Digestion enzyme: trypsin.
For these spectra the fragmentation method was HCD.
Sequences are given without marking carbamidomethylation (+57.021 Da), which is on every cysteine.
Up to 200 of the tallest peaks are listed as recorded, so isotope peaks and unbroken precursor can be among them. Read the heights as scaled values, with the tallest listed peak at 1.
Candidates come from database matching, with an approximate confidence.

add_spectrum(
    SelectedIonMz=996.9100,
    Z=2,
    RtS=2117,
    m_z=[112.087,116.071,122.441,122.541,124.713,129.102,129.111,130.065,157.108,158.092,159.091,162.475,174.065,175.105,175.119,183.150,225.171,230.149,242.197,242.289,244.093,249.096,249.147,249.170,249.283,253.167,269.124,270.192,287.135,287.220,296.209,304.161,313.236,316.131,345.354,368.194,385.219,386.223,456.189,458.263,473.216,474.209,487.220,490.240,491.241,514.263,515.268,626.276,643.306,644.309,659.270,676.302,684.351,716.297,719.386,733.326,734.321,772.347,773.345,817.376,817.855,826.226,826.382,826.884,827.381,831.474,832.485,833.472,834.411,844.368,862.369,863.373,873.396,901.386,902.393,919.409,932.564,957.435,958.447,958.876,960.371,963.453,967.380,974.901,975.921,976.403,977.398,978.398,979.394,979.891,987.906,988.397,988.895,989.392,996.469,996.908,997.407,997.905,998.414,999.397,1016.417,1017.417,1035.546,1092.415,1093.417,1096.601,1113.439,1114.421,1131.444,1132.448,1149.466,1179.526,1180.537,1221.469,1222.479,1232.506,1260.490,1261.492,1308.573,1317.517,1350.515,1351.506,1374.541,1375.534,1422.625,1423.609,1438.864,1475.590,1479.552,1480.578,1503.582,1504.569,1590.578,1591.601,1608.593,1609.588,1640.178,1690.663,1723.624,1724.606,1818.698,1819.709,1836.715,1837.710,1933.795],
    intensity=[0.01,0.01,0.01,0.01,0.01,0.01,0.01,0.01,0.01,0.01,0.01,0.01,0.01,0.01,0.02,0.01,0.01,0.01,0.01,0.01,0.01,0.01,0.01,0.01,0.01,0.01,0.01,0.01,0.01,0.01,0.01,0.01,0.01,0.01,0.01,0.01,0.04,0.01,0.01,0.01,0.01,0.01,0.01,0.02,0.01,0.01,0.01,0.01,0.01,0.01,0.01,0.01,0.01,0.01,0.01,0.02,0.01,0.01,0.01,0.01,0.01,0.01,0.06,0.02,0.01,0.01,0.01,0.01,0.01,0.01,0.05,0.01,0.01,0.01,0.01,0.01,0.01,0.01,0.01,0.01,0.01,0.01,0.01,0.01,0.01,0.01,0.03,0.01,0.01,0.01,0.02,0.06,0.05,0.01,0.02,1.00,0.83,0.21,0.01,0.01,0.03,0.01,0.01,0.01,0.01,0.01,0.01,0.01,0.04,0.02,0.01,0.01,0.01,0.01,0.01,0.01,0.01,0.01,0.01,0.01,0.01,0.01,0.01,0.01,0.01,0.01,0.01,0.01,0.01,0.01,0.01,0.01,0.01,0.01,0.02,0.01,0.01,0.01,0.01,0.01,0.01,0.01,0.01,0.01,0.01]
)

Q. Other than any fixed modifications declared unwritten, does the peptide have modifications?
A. Reportable modification: yes; deamidation on N9.

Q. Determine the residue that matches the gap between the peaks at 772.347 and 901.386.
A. They sit 129.039 apart, and that matches glutamate (E) (residue mass 129.043).

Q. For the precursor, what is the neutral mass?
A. By the relation M = (m/z − 1.00728) × 2, M is 1991.805 Da.

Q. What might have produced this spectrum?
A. RLDEEEEDN[+0.9840]EGGEWER - firm, 99%

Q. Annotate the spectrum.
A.
m/z 175.119: y1 +R
m/z 304.161: y2 +E
m/z 490.240: y3 +W
m/z 676.302: y5 +GE
m/z 733.326: y6 +G
m/z 862.369: y7 +E
m/z 977.398: y8 +N[+0.9840]
m/z 1092.415: y9 +D
m/z 1221.469: y10 +E
m/z 1350.515: y11 +E
m/z 1479.552: y12 +E
m/z 1608.593: y13 +E
m/z 1723.624: y14 +D
m/z 1836.715: y15 +L
m/z 270.192: b2 +RL
m/z 385.219: b3 +D
m/z 514.263: b4 +E
m/z 643.306: b5 +E
m/z 772.347: b6 +E
m/z 901.386: b7 +E
m/z 1016.417: b8 +D
m/z 1131.444: b9 +N[+0.9840]
m/z 1260.490: b10 +E
m/z 1317.517: b11 +G
m/z 1374.541: b12 +G
m/z 1503.582: b13 +E
m/z 1818.698: b15 +WE
m/z 157.108: y1-H2O
m/z 158.092: y1-NH3
m/z 287.135: y2-NH3
m/z 473.216: y3-NH3
m/z 716.297: y6-NH3
m/z 844.368: y7-H2O
m/z 960.371: y8-NH3
m/z 1590.578: y13-H2O
m/z 253.167: b2-NH3
m/z 368.194: b3-NH3
m/z 626.276: b5-NH3
m/z 999.397: b8-NH3
m/z 1113.439: b9-H2O
m/z 1114.421: b9-NH3
m/z 129.111: a1
m/z 242.197: a2
m/z 873.396: a7
m/z 987.906: precursor-H2O 2+
m/z 988.397: precursor-NH3 2+
m/z 996.908: precursor 2+
m/z 244.093: internal EGG
m/z 316.131: internal EW
m/z 112.087: imm. R-NH3
m/z 159.091: imm. W
m/z 386.223: b3 13C
m/z 491.241: y3 13C
m/z 515.268: b4 13C
m/z 644.309: b5 13C
m/z 773.345: b6 13C
m/z 863.373: y7 13C
m/z 902.393: b7 13C
m/z 978.398: y8 13C
m/z 979.394: y8 13C2
m/z 988.895: precursor-NH3 2+ 13C
m/z 989.392: precursor-NH3 2+ 13C2
m/z 997.407: precursor 2+ 13C
m/z 997.905: precursor 2+ 13C2
m/z 998.414: precursor 2+ 13C3
m/z 1017.417: b8 13C
m/z 1093.417: y9 13C
m/z 1132.448: b9 13C
m/z 1222.479: y10 13C
m/z 1261.492: b10 13C
m/z 1375.534: b12 13C
m/z 1609.588: y13 13C
m/z 1819.709: b15 13C
m/z 1837.710: y15 13C

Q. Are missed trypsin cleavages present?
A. n = 1; after R1.